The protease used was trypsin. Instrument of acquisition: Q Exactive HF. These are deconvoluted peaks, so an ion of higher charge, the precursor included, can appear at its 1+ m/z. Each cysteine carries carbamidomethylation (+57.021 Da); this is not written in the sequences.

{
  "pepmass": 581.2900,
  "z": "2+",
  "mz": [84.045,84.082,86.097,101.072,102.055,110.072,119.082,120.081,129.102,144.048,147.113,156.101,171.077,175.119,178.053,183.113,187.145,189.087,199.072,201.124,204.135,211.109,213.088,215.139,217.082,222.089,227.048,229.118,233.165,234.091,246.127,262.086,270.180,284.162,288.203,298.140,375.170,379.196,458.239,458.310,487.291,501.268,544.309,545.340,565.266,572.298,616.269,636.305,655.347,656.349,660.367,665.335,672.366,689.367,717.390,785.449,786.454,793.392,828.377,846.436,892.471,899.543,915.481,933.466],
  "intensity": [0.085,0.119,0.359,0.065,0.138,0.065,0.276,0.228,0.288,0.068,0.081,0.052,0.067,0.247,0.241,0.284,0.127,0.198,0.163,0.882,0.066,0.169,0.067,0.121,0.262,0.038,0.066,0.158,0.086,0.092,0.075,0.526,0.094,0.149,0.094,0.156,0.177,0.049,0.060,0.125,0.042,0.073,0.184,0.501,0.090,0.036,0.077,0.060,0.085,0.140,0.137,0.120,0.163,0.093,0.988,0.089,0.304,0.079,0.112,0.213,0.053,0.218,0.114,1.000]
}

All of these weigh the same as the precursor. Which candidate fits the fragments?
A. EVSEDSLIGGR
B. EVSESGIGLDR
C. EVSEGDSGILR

Option C, EVSEGDSGILR.

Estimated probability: 0.99
Identified fragments:
- Imm-E-H2O, 84.045
- Imm-L/I, 86.097
- a1, 102.055
- y1, 175.119
- int. SE-CO, 189.087
- int. SE-H2O, 199.072
- a2, 201.124
- b2-H2O, 211.109
- int. SE, 217.082
- b2, 229.118
- y2, 288.203
- b3-H2O, 298.140
- y4, 458.310
- y5, 545.340
- y6, 660.367
- y7, 717.390
- y8, 846.436
- y9, 933.466